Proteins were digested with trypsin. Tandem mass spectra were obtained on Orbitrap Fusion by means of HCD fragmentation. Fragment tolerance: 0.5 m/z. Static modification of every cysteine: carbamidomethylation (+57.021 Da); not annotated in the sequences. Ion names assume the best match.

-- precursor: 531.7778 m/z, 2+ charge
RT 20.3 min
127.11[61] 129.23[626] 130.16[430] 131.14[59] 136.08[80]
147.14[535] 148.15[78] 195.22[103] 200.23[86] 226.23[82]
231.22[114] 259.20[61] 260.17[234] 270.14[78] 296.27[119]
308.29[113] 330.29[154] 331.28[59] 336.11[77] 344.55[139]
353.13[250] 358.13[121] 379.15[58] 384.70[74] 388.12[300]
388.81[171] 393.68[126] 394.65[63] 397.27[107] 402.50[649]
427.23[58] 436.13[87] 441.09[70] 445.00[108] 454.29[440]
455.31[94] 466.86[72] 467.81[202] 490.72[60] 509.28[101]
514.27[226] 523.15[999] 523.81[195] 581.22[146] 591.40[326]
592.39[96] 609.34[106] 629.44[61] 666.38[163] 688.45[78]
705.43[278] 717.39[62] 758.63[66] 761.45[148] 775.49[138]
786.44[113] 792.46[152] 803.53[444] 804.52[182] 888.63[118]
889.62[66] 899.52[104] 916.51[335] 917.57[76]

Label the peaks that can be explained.
- y1 +K, 147.14
- y2 +I, 260.17
- y3 +H, 397.27
- y4 +G, 454.29
- y5 +H, 591.40
- y6 +N, 705.43
- y7 +V, 804.52
- b2 +(-17.03)-QF, 259.20
- b3 +V, 358.13
- b5 +NH, 609.34
- b6 +G, 666.38
- b7 +H, 803.53
- b8 +I, 916.51
- y1-H2O, 129.23
- y6-NH3, 688.45
- b7-NH3, 786.44
- b8-NH3, 899.52
- a2, 231.22
- a3, 330.29
- b7^2 or y7^2, 402.50
- precursor-H2O^2, 523.15
- y4 13C, 455.31
- y5 13C, 592.39
- b8 13C, 917.57

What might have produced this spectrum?
(-17.03)-QFVNHGHIK
Chance of being right: 99%
Alternative assignments: none

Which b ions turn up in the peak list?
b2, b3, b5, b6, b7 and b8.

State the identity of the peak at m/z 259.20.
That peak, m/z 259.20, is b2: the first 2 residues (QF), charge 1+.